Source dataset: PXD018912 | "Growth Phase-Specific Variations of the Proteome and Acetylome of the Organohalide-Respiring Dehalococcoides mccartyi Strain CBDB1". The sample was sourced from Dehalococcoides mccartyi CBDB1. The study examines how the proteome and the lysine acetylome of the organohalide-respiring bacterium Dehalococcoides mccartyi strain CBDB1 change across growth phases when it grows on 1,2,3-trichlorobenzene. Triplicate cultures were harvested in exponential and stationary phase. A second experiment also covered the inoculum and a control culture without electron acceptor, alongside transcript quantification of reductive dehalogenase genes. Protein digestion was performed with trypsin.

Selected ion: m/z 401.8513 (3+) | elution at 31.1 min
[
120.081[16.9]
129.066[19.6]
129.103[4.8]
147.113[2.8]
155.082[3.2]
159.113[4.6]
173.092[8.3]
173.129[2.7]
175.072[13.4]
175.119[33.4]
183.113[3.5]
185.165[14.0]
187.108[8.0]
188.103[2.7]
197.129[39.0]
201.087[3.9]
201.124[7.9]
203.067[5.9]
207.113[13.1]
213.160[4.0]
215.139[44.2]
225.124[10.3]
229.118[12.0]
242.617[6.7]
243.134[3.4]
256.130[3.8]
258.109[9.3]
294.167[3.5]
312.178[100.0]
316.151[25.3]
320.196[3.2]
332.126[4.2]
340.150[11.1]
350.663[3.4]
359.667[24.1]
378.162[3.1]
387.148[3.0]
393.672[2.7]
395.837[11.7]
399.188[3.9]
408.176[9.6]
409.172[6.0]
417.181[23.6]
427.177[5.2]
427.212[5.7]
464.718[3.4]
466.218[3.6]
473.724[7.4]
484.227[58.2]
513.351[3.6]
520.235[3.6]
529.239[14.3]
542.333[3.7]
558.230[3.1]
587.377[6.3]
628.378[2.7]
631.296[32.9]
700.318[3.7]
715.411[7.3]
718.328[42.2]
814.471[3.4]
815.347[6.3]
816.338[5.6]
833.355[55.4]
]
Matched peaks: 120.081 = Imm-F | 129.066 = b2 | 173.092 = internal AE-CO | 175.072 = internal DS-CO | 175.119 = y1 | 201.087 = internal AE | 201.124 = internal ID-CO | 203.067 = internal DS | 215.139 = internal EI-CO | 225.124 = internal EI-H2O | 229.118 = internal ID | 242.617 = y4²⁺ | 243.134 = internal EI | 258.109 = b3 | 294.167 = y2-H2O | 312.178 = y2 | 316.151 = y5²⁺ | 350.663 = y6-H2O²⁺ | 359.667 = y6²⁺ | 408.176 = y7-H2O²⁺ | 417.181 = y7²⁺ | 464.718 = y8-H2O²⁺ | 466.218 = y4-H2O | 473.724 = y8²⁺ | 484.227 = y4 | 529.239 = y9-H2O²⁺ | 631.296 = y5 | 700.318 = y6-H2O | 718.328 = y6 | 815.347 = y7-H2O | 833.355 = y7
Peptide call: GAEIDSFGDHR
Reliability: confident
Mods: none
Elemental formula: C50H74N16O19
Calculated mass: 1202.5316 Da
Precursor error: +0.4 ppm
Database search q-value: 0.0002